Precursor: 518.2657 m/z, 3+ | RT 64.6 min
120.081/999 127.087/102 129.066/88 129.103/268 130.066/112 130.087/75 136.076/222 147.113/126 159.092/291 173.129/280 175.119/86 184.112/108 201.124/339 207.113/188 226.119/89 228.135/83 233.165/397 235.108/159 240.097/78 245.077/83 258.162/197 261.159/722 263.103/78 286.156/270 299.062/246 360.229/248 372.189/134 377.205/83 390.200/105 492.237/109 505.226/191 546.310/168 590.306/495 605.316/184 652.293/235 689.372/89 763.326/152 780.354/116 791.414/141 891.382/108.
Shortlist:
  FLVWVQQFDENK [firm]
Precursor error: +2.0 ppm
Bond coverage: 8 of 11
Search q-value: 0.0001
Neutral mass: 1551.775 Da
Order not fixed by the main ion series: F1-L2, V5-Q6, E10-N11
Labelled peaks:
mz,ion
120.081,Imm-F
129.103,y1-H2O
130.087,y1-NH3
147.113,y1
159.092,Imm-W
228.135,internal VQ
233.165,a2
235.108,internal FD-CO
245.077,internal DE
258.162,internal VW-CO
261.159,b2
263.103,internal FD
286.156,internal VW
360.229,b3
372.189,y3-H2O
390.200,y3
505.226,y4
546.310,b4
652.293,y5
763.326,y6-NH3
780.354,y6
891.382,y7-NH3

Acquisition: The sample was digested using trypsin. Fragment ions were generated by HCD.